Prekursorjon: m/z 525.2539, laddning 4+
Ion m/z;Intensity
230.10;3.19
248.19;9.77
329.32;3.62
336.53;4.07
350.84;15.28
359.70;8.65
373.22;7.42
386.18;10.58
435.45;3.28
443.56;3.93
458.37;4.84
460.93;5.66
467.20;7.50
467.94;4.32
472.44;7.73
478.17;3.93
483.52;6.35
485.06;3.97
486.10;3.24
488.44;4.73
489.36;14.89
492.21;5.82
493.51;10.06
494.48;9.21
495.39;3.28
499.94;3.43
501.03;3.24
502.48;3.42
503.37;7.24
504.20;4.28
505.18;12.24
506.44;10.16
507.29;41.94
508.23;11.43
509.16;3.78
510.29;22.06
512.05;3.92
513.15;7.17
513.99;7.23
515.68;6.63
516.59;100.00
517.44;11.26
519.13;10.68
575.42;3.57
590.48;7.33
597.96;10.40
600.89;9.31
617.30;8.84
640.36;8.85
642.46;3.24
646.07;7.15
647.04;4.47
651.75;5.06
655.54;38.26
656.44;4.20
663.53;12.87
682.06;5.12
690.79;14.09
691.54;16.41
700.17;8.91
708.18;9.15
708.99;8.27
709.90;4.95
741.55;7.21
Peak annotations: 655.54 y11^2, 489.36 b2, 690.79 y12^2, 505.18 y4, 597.96 y10^2, 617.30 b3, 329.32 b1, 642.46 y5
Potential peptides: {"[TMT6plex]-VC[Carbamidomethyl]QTADTQGHEHQTTR": "very high"}
PTMs: a TMT 6/10/11-plex tag on the N-terminus and carbamidomethylation on C2
Molecular formula: C81[13C]4H137N28[15N]O31S
Calculated monoisotopic mass: 2096.9861 Da
Bond coverage: 8 of 15
Protein match: Zinc finger protein Rlf (RLF, Q13129)
Species: Homo sapiens
Precursor neutral mass: 2096.986 Da

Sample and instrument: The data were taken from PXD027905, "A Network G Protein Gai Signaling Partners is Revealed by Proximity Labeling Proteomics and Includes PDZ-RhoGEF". Species of origin: Homo sapiens. The peptides result from digestion with trypsin. Measured on Orbitrap Fusion (CID). Low-resolution MS/MS; allow 0.5 m/z on fragment masses.